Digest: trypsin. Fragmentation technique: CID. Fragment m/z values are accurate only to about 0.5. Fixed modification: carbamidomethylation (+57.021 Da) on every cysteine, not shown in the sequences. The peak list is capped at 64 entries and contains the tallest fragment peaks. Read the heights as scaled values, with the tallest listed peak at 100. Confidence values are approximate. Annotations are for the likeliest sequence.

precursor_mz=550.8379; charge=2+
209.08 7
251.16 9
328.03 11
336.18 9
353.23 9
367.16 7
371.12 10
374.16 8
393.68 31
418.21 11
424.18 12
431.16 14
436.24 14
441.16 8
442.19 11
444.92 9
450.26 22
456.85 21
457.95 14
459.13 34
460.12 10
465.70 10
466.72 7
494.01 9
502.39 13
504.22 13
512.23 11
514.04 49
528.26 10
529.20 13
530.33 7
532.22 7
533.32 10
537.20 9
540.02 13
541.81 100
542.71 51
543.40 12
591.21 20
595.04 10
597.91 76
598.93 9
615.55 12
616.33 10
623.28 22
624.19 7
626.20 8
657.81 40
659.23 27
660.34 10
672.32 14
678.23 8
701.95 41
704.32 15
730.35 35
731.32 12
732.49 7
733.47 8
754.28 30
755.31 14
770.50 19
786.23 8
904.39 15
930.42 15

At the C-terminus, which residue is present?
The residue is lysine (K).

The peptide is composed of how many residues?
It contains 11 residues.

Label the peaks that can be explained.
353.23 (b4-H2O); 371.12 (b4); 418.21 (y4); 424.18 (b5-H2O); 442.19 (b5); 465.70 (y9++); 528.26 (y5-H2O); 529.20 (y5-NH3); 537.20 (b6-H2O); 541.81 (precursor-H2O++); 659.23 (y6); 660.34 (y6 M+1); 730.35 (y7); 731.32 (y7 M+1); 770.50 (b8); 930.42 (y9)

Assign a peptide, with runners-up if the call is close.
LGSIAIQSALK - confident, 99%

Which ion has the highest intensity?
The peak at m/z 541.81 is assigned to precursor-H2O++, which represents the whole peptide after loss of water.

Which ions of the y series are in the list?
y4, y6, y7 and y9.

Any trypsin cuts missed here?
No.